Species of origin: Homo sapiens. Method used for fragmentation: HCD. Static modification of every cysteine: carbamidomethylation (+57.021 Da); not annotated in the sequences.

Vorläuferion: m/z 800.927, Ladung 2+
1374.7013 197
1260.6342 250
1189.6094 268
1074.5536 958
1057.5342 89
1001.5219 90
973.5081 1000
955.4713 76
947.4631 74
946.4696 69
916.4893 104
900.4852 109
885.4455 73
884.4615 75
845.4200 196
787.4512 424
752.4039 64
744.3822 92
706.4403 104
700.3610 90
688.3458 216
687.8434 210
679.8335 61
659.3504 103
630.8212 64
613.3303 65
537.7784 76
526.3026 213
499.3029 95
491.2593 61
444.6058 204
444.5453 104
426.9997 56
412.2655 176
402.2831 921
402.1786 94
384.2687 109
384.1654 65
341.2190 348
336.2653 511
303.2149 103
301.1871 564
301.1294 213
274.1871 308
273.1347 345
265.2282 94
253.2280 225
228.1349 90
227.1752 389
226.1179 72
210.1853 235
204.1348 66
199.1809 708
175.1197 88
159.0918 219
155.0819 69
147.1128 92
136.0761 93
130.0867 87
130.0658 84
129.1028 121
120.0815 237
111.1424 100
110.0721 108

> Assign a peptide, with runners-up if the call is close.
LINWTGEGVNDVRK
P(correct): 99%

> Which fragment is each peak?
* 129.10 = y1-H2O
* 130.09 = y1-NH3
* 147.11 = y1
* 159.09 = immonium W
* 199.18 = a2
* 227.18 = b2
* 228.13 = internal IN
* 273.13 = internal NW-CO
* 301.13 = internal NW
* 303.21 = y2
* 341.22 = b3
* 384.17 = internal NWT-H2O
* 402.18 = internal NWT
* 402.28 = y3
* 499.30 = y4-H2O
* 537.78 = y10^2
* 630.82 = y11^2
* 687.84 = y12^2
* 688.35 = y12^2 isotope
* 744.38 = y13^2
* 787.45 = y7
* 916.49 = y8
* 973.51 = y9
* 1057.53 = y10-NH3
* 1074.55 = y10
* 1260.63 = y11

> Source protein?
Drebrin-like protein (DBNL, Q9UJU6), residues 81 to 94.

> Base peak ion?
The annotation at m/z 973.5081 is y9, which stands for the last 9 residues (GEGVNDVRK), charge 1+.

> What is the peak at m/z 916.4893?
The ion at m/z 916.4893 is y8, corresponding to the last 8 residues (EGVNDVRK), charge 1+.